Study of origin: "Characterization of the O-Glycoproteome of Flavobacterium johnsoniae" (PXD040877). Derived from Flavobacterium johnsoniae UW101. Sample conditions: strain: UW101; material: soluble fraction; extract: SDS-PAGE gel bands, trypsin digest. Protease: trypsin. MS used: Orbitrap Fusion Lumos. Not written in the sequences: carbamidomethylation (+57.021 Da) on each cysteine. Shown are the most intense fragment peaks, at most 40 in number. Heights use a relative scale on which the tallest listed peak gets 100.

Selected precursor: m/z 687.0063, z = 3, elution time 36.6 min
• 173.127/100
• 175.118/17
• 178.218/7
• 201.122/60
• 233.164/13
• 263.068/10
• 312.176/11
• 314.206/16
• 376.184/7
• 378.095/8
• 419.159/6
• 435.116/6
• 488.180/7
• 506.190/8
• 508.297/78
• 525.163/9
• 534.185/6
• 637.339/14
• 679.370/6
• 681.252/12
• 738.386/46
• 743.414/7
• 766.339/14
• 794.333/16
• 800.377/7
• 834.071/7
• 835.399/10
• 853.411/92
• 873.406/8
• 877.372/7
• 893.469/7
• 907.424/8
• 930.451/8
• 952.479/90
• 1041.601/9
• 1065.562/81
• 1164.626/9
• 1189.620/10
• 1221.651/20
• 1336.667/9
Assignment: TVIFDM[+15.9949]DGVIVDTEPVHR
Probability: 99%
Modifications: oxidation on M6 | Formula: C90H143N23O30S | Monoisotopic mass: 2058.0092 Da | Explained intensity: 83% | Bonds covered: 13 of 17 | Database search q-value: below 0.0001 | From protein: HAD-superfamily hydrolase, subfamily IA, variant 3 (Fjoh_2777, A5FG63) | Species: Flavobacterium johnsoniae | Stretches of unproven order: T1-V2, F4-M6, P15-V16
Peak assignments:
175.118: y1
312.176: y2
508.297: y4
637.339: y5
738.386: y6
853.411: y7
952.479: y8
1065.562: y9
1164.626: y10
1221.651: y11
1336.667: y12
873.406: y15²⁺
201.122: b2
314.206: b3
835.399: y7-H2O
877.372: b8-H2O
930.451: b9-CH4SO
173.127: a2
263.068: internal DM[+15.9949]
376.184: internal IFD
378.095: internal DM[+15.9949]D
419.159: internal M[+15.9949]DGV
435.116: internal DM[+15.9949]DG
525.163: internal FDM[+15.9949]D